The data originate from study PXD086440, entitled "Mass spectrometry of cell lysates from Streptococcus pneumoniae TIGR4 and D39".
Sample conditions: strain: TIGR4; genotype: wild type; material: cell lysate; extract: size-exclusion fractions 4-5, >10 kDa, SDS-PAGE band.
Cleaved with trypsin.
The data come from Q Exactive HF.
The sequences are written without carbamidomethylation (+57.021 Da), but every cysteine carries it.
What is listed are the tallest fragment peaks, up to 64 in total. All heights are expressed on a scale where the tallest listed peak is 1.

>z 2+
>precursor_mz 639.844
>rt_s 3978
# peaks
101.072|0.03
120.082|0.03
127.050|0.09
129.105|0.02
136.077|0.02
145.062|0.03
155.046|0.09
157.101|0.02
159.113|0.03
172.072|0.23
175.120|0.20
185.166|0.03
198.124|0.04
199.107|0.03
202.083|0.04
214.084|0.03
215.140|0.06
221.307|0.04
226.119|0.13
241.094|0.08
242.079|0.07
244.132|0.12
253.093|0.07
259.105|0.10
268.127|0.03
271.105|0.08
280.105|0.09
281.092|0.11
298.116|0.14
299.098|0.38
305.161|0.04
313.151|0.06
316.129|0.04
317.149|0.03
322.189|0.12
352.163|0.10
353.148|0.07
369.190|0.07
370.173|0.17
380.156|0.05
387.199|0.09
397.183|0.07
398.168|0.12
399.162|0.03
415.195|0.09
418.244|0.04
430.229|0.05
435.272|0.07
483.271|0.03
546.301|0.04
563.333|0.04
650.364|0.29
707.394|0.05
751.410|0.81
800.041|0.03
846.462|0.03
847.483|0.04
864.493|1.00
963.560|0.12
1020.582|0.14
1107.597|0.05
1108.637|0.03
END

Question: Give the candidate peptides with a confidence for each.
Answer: {"GNSGVITSQLFR": 0.99}

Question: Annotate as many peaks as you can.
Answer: 864.49 (y7+), 751.41 (y6+), 299.10 (b4-NH3+), 650.36 (y5+), 172.07 (b2+), 175.12 (y1+), 1020.58 (y9+), 298.12 (b4-H2O+), 398.17 (b5-NH3+), 963.56 (y8+), 322.19 (y2+), 259.11 (b3+), 155.05 (b2-NH3+), 127.05 (internal SG-H2O), 387.20 (a5+), 415.20 (b5+), 241.09 (b3-H2O+), 242.08 (b3-NH3+), 435.27 (y3+), 397.18 (b5-H2O+), 215.14 (internal IT), 430.23 (internal ITSQ), 563.33 (y4+), 202.08 (internal NS), 316.13 (b4+), 418.24 (y3-NH3+), 305.16 (y2-NH3+), 546.30 (y4-NH3+), 101.07 (Imm-Q), 120.08 (Imm-F), 145.06 (internal SG), 317.15 (internal TSQ)

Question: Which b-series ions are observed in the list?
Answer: b2, b3, b4 and b5.

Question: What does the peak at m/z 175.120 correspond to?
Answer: The ion observed at m/z 175.120 is y1+. It represents the last residue (R), charge 1+.